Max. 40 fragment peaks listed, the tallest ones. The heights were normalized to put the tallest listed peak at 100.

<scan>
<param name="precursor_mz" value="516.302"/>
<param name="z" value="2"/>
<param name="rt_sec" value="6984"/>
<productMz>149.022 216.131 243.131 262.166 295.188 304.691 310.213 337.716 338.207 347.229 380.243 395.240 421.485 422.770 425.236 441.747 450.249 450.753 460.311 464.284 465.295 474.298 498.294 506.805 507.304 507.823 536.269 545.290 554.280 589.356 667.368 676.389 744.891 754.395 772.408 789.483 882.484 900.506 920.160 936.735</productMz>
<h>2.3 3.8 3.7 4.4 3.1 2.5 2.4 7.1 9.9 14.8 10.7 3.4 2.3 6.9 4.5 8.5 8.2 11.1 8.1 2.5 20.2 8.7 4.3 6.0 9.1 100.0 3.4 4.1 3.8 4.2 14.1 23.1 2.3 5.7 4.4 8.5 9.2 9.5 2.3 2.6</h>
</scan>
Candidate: EIISEISKL
Estimated confidence: very strong
Molecular formula: C46H82N10O16
Calculated mass: 1030.5910 Da
Matched intensity: 40%
Bonds covered: 7 of 8
Taxon: Homo sapiens
Measured neutral mass: 1030.589 Da
Order taken from the database: E1-I2
Peak assignments:
| m/z | ion |
|---|---|
| 243.131 | b2 |
| 338.207 | b3-18 |
| 347.229 | y3 |
| 395.240 | y7(2+) |
| 425.236 | b4-18 |
| 441.747 | b8-18(2+) |
| 450.753 | b8(2+) |
| 460.311 | y4 |
| 507.304 | precursor-18(2+) |
| 554.280 | b5-18 |
| 589.356 | y5 |
| 667.368 | b6-18 |
| 676.389 | y6 |
| 754.395 | b7-18 |
| 772.408 | b7 |
| 882.484 | b8-18 |
| 900.506 | b8 |

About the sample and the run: The sample is from Homo sapiens. The study profiles HLA class I and class II (HLA-DR) ligandomes of primary acute myeloid leukemia tumor samples and two AML cell lines to look for endogenous neoantigens from recurrent shared mutations such as NPM1. Thirteen patient PBMC samples were each measured three times with complementary acquisition methods on an Orbitrap Elite, and the cell lines were measured on a Fusion Lumos. Sample conditions: material: peripheral blood mononuclear cells; clinical group: acute myeloid leukemia; extract: HLA-bound peptides (immunoprecipitation). The spectra come from peptides that were not subjected to protease digestion. Spectra were acquired by CID fragmentation.